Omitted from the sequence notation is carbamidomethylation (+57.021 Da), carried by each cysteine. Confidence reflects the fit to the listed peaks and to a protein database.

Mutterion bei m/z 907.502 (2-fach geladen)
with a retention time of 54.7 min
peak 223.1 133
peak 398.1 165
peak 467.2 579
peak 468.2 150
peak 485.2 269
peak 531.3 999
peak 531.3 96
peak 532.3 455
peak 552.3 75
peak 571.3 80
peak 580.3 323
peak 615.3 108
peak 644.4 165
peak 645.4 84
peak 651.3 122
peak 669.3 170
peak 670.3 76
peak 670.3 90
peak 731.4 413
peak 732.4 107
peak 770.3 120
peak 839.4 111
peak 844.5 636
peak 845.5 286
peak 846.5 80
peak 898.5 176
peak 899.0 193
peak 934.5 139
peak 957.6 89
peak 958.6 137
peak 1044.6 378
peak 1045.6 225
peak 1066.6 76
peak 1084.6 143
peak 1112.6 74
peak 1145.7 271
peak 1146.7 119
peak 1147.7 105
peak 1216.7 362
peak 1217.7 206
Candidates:
#1 SYFSIATSIISIPTSVK | very strong, 99%
Mods: none
Chemical formula: C84H136N18O26
Calculated monoisotopic mass: 1812.9873 Da
Bonds covered: 10 of 16
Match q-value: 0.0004
Precursor neutral mass: 1812.989 Da
Explained peaks:
  223.1 a2
  398.1 b3
  467.2 b4-H2O
  468.2 b4-H2O M+1
  485.2 b4
  531.3 y5
  580.3 b5-H2O
  644.4 y6
  645.4 y6 M+1
  651.3 b6-H2O
  669.3 b6
  670.3 b6 M+1
  731.4 y7
  732.4 y7 M+1
  770.3 b7
  839.4 b8-H2O
  844.5 y8
  845.5 y8 M+1
  898.5 precursor-H2O^2
  957.6 y9
  1044.6 y10
  1045.6 y10 M+1
  1066.6 b10-NH3
  1145.7 y11
  1146.7 y11 M+1
  1216.7 y12
  1217.7 y12 M+1

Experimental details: The sample was prepared from Euglena gracilis. Sample conditions: strain: NIES-48; material: cells; treatment: aerobic; medium: nitrogen-free modified Cramer-Myers medium pH 3.5; extract: K-epsilon-GG ubiquitin remnant peptide enrichment; method: timsTOF HT, 60 min gradient, DDA. Digestion protease: trypsin. Fragment masses are of low resolution, good to about 0.5 m/z.